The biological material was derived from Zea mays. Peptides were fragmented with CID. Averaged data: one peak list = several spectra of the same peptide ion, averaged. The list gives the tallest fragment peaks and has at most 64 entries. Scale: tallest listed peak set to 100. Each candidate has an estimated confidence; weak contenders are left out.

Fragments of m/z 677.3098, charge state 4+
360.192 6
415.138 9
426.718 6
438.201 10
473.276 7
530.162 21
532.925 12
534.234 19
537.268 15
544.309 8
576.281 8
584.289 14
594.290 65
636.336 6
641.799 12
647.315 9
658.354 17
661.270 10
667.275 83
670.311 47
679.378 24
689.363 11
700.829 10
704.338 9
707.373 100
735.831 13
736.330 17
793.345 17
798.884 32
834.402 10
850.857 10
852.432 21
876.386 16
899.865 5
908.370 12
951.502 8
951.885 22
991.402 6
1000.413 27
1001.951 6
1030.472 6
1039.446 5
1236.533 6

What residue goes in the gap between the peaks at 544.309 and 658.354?
The spacing of 114.045 matches asparagine (N), whose residue mass is 114.043.

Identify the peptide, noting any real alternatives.
AHGTAVGLPSDDDMGN(deam)SEVGHNALGAGR 99%

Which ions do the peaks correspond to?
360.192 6 y4
415.138 9 int PSDD
426.718 6 y9^2
438.201 10 b5
473.276 7 y5
530.162 21 int PSDDD
532.925 12 none
534.234 19 none
537.268 15 b6
544.309 8 y6
576.281 8 b7-H2O
584.289 14 y12^2
594.290 65 b7
636.336 6 none
641.799 12 y13^2
647.315 9 none
658.354 17 y7
661.270 10 none
667.275 83 y20^3
670.311 47 y14^2
679.378 24 a8
689.363 11 b8-H2O
700.829 10 none
704.338 9 none
707.373 100 b8
735.831 13 y15^2
736.330 17 y15^2 isotope
793.345 17 y16^2
798.884 32 none
834.402 10 none
850.857 10 y17^2
852.432 21 y9
876.386 16 none
899.865 5 none
908.370 12 y18^2
951.502 8 y10
951.885 22 y19^2
991.402 6 y20-H2O^2
1000.413 27 y20^2
1001.951 6 none
1030.472 6 none
1039.446 5 none
1236.533 6 b13